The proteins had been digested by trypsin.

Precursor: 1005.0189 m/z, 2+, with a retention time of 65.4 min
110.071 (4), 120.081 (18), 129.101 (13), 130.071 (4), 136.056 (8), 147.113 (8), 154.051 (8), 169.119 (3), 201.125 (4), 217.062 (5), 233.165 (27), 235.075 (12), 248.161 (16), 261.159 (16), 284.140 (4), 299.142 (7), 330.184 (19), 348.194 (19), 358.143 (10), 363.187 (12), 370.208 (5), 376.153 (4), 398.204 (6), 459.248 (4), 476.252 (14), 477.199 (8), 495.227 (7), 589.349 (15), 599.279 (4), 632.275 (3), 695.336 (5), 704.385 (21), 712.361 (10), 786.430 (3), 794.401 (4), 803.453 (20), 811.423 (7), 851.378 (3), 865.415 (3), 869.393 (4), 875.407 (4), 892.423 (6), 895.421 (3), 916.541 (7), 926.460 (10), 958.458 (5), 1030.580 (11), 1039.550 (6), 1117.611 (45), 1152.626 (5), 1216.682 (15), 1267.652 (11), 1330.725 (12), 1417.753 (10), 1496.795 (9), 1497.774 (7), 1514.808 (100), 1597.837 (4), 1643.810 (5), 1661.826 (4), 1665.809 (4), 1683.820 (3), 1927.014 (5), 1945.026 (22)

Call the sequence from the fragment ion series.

The precursor m/z of 1005.0189 at charge 2+ translates to a neutral mass of 2008.023 Da.

Reading from the C-terminal end, the y series starts at water plus a proton (19.018):
y1 147.113: +128.095 = K
y2 248.161: +101.048 = T
y3 363.187: +115.026 = D
y5 589.349: +226.162 = maybe L/I + L/I
y6 704.385: +115.036 = D
y7 803.453: +99.068 = V
y8 916.541: +113.088 = L/I
y9 1030.580: +114.039 = N
y10 1117.611: +87.031 = S
y11 1216.682: +99.071 = V
y12 1330.725: +114.043 = N
y13 1417.753: +87.028 = S
y14 1514.808: +97.055 = P
y15 1661.826: +147.018 = M(+15.99)
Between the last y ion and the whole peptide (MH+): 347.20 = a gap, not read here

With a proton (1.007) as the starting point, the b ladder from the N-terminus reads:
b2 261.159: +260.152 = possibly F + L/I (order not shown)
b3 348.194: +87.035 = S
b4 495.227: +147.033 = M(+15.99)
b(n) 892.423: +397.196 = a gap, not read here

Together the steps give (260.152 Da)SM(+15.99)PSNVSNLVD(226.162 Da)DTK, with each open stretch written as its mass. L stands for leucine or isoleucine, which have the same mass.

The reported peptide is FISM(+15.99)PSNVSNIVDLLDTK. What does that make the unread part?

FI weighs 260.152, for the gap of 260.152.
LL weighs 226.168, for the gap of 226.162.
Calculated mass 2008.019 Da; observed 2008.023 Da.

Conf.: very strong, 99%
Fragment annotation: 147.113 -> y1, 248.161 -> y2, 363.187 -> y3, 589.349 -> y5, 704.385 -> y6, 803.453 -> y7, 916.541 -> y8, 1030.580 -> y9, 1117.611 -> y10, 1216.682 -> y11, 1330.725 -> y12, 1417.753 -> y13, 1514.808 -> y14, 1661.826 -> y15, 261.159 -> b2, 348.194 -> b3, 495.227 -> b4, 892.423 -> b8, 129.101 -> y1-H2O, 459.248 -> y4-NH3, 786.430 -> y7-NH3, 1496.795 -> y14-H2O, 1497.774 -> y14-NH3, 1597.837 -> y15-CH4SO, 330.184 -> b3-H2O, 875.407 -> b8-NH3, 233.165 -> a2, 201.125 -> int IS, 217.062 -> int SM(+15.99)-H2O, 235.075 -> int SM(+15.99), 398.204 -> int PSNV, 599.279 -> int PSNVSN, 120.081 -> imm. F